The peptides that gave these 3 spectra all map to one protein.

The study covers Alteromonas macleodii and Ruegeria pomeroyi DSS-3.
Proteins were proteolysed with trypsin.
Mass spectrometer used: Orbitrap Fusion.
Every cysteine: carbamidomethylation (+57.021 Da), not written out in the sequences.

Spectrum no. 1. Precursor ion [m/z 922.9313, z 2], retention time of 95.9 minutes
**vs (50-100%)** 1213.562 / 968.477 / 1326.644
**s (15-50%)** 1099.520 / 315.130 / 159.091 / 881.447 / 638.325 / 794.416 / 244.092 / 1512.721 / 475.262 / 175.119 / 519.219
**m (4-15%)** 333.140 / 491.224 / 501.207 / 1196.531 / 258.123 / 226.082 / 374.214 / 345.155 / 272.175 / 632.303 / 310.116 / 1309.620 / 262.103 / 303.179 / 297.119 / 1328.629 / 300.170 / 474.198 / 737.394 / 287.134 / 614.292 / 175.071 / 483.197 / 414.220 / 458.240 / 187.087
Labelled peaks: imm. W at 159.091, b2 at 175.071, y1 at 175.119, b3-H2O at 244.092, internal AW at 258.123, b3 at 262.103, internal WL-CO at 272.175, internal WL at 300.170, y2 at 303.179, b4-H2O at 315.130, b4 at 333.140, internal SAW at 345.155, y3 at 374.214, y4-NH3 at 458.240, y4 at 475.262, a5 at 491.224, b5-H2O at 501.207, b5 at 519.219, b6-H2O at 614.292, b6 at 632.303, y5 at 638.325, y6 at 737.394, y7 at 794.416, y8 at 881.447, y9 at 968.477, y10 at 1099.520, y11-NH3 at 1196.531, y11 at 1213.562, y12-NH3 at 1309.620, y12 at 1326.644, y13 at 1512.721
Hits:
- SSSAWLNMSSGVYTAQR	0.99

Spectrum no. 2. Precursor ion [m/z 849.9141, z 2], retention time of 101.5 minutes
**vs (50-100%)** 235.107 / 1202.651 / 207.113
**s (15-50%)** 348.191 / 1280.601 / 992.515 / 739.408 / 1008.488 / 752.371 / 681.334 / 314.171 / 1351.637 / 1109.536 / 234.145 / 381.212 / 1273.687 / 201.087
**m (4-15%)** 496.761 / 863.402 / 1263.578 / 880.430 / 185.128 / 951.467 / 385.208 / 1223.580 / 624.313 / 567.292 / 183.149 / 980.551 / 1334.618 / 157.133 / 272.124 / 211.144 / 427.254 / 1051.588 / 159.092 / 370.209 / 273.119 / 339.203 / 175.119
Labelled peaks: internal LA-CO at 157.133, imm. W at 159.092, internal LA at 185.128, a2 at 207.113, y2 at 234.145, b2 at 235.107, internal GNT at 273.119, b3 at 348.191, y3 at 381.212, y4 at 567.292, y5 at 624.313, y6 at 681.334, y7 at 752.371, y8-NH3 at 863.402, y8 at 880.430, y9 at 951.467, y10 at 1008.488, y11 at 1109.536, y12 at 1223.580, y13-NH3 at 1263.578, y13 at 1280.601, y14-NH3 at 1334.618, y14 at 1351.637
Hits:
- SFLAGNTGAQAGGWFSK	0.99

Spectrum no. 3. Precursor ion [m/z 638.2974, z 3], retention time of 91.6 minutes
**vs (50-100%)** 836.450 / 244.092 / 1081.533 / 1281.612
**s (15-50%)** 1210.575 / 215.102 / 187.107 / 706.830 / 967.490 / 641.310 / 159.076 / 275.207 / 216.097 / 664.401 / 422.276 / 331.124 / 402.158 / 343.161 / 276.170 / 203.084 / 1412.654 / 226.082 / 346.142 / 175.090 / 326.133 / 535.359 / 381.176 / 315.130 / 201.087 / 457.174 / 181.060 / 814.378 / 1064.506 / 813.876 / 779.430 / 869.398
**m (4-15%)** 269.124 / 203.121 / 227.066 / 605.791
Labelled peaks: b2 at 159.076, internal MA-CO at 175.090, internal DV-CO at 187.107, internal AE at 201.087, internal MA at 203.084, internal DV at 215.102, internal SQ at 216.097, internal QD at 244.092, b3-H2O at 269.124, y2 at 275.207, internal FK at 276.170, internal AEN at 315.130, internal SQD at 331.124, internal QDV at 343.161, internal DVM at 346.142, b4 at 402.158, y3 at 422.276, y4 at 535.359, y10++ at 605.791, y11++ at 641.310, y5 at 664.401, y12++ at 706.830, y6 at 779.430, y14++ at 813.876, y14++ M+1 at 814.378, y7 at 836.450, y15-NH3++ at 869.398, y8 at 967.490, y9-NH3 at 1064.506, y9 at 1081.533, y10 at 1210.575, y11 at 1281.612, y12 at 1412.654
Hits:
- ASQDVMAENMGDELFKK	0.99

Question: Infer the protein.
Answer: Bacterial extracellular solute-binding protein, family 7 (SPO2573, Q5LQB9, Ruegeria pomeroyi).

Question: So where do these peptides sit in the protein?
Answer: SFLAGNTGAQAGGWFSK (148-164), ASQDVMAENMGDELFKK (313-329), SSSAWLNMSSGVYTAQR (340-356).

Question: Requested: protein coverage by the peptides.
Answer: 14% (51 of 361 residues).